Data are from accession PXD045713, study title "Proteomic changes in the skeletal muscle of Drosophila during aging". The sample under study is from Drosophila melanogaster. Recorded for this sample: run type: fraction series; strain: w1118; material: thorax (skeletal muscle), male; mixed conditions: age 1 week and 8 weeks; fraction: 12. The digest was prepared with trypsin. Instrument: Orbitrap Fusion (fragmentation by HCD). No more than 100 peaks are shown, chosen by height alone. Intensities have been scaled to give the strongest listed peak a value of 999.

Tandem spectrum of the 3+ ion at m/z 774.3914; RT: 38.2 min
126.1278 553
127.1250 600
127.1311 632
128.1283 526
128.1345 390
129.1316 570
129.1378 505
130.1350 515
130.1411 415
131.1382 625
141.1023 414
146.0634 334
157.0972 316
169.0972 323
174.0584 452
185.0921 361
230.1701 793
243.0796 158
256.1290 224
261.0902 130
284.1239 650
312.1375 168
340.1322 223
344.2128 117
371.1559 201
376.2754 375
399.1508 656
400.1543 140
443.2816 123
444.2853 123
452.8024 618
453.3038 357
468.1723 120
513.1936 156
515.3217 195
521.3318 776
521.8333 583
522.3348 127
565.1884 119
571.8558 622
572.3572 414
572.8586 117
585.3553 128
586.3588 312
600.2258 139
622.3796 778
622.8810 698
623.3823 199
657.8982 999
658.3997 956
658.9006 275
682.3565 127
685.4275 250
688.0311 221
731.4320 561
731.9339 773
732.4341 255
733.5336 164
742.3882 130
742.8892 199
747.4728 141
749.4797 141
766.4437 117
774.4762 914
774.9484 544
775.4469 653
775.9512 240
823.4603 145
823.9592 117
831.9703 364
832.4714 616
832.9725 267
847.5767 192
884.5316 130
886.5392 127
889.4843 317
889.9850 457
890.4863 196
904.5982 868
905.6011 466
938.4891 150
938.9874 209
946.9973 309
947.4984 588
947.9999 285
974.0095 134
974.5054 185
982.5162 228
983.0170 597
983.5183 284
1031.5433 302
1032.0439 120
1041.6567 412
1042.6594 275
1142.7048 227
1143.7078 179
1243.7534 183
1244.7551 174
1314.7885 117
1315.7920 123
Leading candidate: [Acetyl]-MSPADDNSFATTHGNK[TMT6plex]K[TMT6plex] (0.99)
PTMs: acetylation on the N-terminus, a TMT 6/10/11-plex tag on K16 and a TMT 6/10/11-plex tag on K17 | Formula: C93[13C]8H159N25[15N]2O33S | Error: +0.0 ppm | Intensity explained: 81% | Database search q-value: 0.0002 | From protein: GH08457p (Dmel\CG9628, Q9VUF9) | Measured neutral mass: 2320.152 Da | Order not shown by the fragments: N7-S8
Fragment assignments:
y1 +K[TMT6plex]	376.2754
y2 +K[TMT6plex]	733.5336
y3 +N	847.5767
y4 +G	904.5982
y4 2+	452.8024
y5 +H	1041.6567
y5 2+	521.3318
y6 +T	1142.7048
y6 2+	571.8558
y7 +T	1243.7534
y7 2+	622.3796
y8 +A	1314.7885
y8 2+	657.8982
y9 2+ +F	731.4320
y11 2+ +NS	831.9703
y12 2+ +D	889.4843
y13 2+ +D	946.9973
y14 2+ +A	982.5162
b1 +[Acetyl]-M	174.0584
b2 +S	261.0902
y11-NH3 2+	823.4603
y13-NH3 2+	938.4891
y14-NH3 2+	974.0095
b2-H2O	243.0796
b3-H2O	340.1322
a1	146.0634
internal-PA-CO	141.1023
internal-SP-CO	157.0972
internal-PA	169.0972
internal-SP	185.0921
internal-SPA	256.1290
internal-PAD	284.1239
internal-SPAD	371.1559
internal-PADD	399.1508
internal-PADDN	513.1936
internal-PADDNS	600.2258
tag ion	230.1701
tag reporter	126.1278
tag reporter	127.1250
tag reporter	127.1311
tag reporter	128.1283
tag reporter	128.1345
tag reporter	129.1316
tag reporter	129.1378
tag reporter	130.1350
tag reporter	130.1411
tag reporter	131.1382
internal-PADD M+1	400.1543
y4 2+ M+1	453.3038
y5 2+ M+1	521.8333
y5 2+ M+2	522.3348
y6 2+ M+1	572.3572
y6 2+ M+2	572.8586
y7 2+ M+1	622.8810
y7 2+ M+2	623.3823
y8 2+ M+1	658.3997
y8 2+ M+2	658.9006
y9 2+ M+1	731.9339
y9 2+ M+2	732.4341
y11-NH3 2+ M+1	823.9592
y11 2+ M+1	832.4714
y11 2+ M+2	832.9725
y12 2+ M+1	889.9850
y12 2+ M+2	890.4863
y4 M+1	905.6011
y13-NH3 2+ M+1	938.9874
y13 2+ M+1	947.4984
y13 2+ M+2	947.9999
y14-NH3 2+ M+1	974.5054
y5 M+1	1042.6594
y6 M+1	1143.7078
y7 M+1	1244.7551
y8 M+1	1315.7920